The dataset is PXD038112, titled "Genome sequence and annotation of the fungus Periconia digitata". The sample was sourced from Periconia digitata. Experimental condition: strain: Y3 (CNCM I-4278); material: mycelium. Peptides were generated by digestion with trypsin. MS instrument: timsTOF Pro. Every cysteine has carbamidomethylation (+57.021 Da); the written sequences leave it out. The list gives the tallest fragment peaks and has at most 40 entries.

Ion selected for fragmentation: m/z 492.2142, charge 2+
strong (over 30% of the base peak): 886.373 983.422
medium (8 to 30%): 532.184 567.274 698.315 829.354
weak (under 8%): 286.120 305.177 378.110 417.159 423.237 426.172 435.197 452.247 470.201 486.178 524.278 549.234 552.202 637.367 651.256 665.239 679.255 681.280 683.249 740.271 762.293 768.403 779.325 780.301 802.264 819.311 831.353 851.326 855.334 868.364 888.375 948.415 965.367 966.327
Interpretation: PGMMDFTGK
Confidence: confident
Molecular formula: C42H66N10O13S2 | Precursor error: -11.6 ppm | Matched intensity: 83% | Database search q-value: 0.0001 | From protein: ACB domain-containing protein (PDIGIT_LOCUS10247, A0A9W4UKT4) | Protein positions: 70-78 | Precursor neutral mass: 982.414 Da
Marked peaks: 286.120 [b3+] | 305.177 [y3+] | 378.110 [int(MMD)] | 417.159 [b4+] | 452.247 [y4+] | 532.184 [b5+] | 567.274 [y5+] | 651.256 [a6+] | 679.255 [b6+] | 681.280 [y6-NH3+] | 698.315 [y6+] | 762.293 [b7-H2O+] | 780.301 [b7+] | 819.311 [b8-H2O+] | 829.354 [y7+] | 868.364 [y8-H2O+] | 886.373 [y8+] | 983.422 [p+]